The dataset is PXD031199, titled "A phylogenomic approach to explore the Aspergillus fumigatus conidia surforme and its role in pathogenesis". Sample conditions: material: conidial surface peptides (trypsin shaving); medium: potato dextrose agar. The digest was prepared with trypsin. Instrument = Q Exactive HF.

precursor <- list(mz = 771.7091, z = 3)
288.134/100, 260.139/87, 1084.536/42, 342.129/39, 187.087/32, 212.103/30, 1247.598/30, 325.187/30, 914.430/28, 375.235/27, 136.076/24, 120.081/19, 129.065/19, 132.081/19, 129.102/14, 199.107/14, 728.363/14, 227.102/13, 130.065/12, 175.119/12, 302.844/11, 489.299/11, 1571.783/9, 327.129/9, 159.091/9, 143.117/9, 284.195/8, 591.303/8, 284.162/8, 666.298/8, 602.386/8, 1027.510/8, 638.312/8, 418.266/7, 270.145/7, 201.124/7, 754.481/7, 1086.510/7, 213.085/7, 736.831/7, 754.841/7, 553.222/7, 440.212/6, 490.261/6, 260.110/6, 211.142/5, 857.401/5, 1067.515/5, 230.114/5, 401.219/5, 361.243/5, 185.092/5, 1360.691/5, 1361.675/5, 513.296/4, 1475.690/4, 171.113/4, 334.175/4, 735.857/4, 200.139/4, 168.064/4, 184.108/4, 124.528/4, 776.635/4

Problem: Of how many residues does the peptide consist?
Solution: 20 residues long.

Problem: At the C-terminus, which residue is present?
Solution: R, arginine.

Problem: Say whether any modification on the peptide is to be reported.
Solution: None to report.

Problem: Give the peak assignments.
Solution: 136.076 (immonium Y), 143.117 (int(GL-CO)), 159.091 (immonium W), 171.113 (int(GL)), 175.119 (y(1)), 184.108 (int(PN-CO)), 185.092 (int(DP-CO)), 199.107 (int(PE-CO)), 201.124 (int(SL)), 211.142 (int(LP)), 212.103 (int(PN)), 213.085 (int(DP)), 227.102 (int(PE)), 260.139 (a(2)), 288.134 (b(2)), 325.187 (int(PNL)), 327.129 (int(DPN)), 334.175 (int(LYG)), 342.129 (int(PED)), 375.235 (y(3)), 401.219 (b(3)), 440.212 (int(DPNL)), 490.261 (y(4)), 553.222 (int(PEDPN)), 591.303 (y(5)), 728.363 (y(6)), 857.401 (y(7)), 914.430 (y(8)), 1027.510 (y(9)), 1067.515 (y(10)-NH3), 1084.536 (y(10)), 1247.598 (y(11)), 1360.691 (y(12)), 1571.783 (y(14))

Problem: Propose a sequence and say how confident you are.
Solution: TWLPEDPNLYGLGEHTDSLR (almost certain, 99%)

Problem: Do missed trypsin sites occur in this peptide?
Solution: None were missed.